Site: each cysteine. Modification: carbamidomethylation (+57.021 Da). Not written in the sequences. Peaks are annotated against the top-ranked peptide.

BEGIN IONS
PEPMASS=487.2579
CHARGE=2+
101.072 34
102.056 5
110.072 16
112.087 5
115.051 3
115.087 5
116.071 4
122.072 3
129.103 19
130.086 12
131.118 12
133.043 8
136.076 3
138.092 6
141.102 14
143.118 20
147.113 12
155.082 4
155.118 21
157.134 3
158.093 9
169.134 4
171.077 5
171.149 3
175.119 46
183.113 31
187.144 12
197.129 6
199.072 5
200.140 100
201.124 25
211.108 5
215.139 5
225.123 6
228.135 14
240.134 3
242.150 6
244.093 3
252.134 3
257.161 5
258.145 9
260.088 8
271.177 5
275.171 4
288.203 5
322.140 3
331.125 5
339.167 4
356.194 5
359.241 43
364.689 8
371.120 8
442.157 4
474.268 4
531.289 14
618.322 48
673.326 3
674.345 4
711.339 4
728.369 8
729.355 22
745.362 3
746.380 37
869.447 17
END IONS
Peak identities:
- 175.119: y1+
- 288.203: y2+
- 359.241: y3+
- 474.268: y4+
- 531.289: y5+
- 618.322: y6+
- 746.380: y7+
- 228.135: b2+
- 356.194: b3+
- 158.093: y1-NH3+
- 271.177: y2-NH3+
- 728.369: y7-H2O+
- 729.355: y7-NH3+
- 364.689: y7-H2O++
- 211.108: b2-NH3+
- 339.167: b3-NH3+
- 200.140: a2+
- 242.150: LQ internal
- 244.093: GDA internal
- 260.088: SGD internal
- 331.125: SGDA internal
- 101.072: imm. Q
- 112.087: imm. R-NH3
Match: NLQSGDALR
Confidence: high, 99%
Elemental formula: C39H68N14O15; Monoisotopic mass: 972.4989 Da; Bond coverage: 7 of 8; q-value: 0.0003; Neutral mass: 972.501 Da; Peptide ends: one end was not made by the enzyme; Residues whose order the peaks leave open: N1-L2

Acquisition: Protease: trypsin.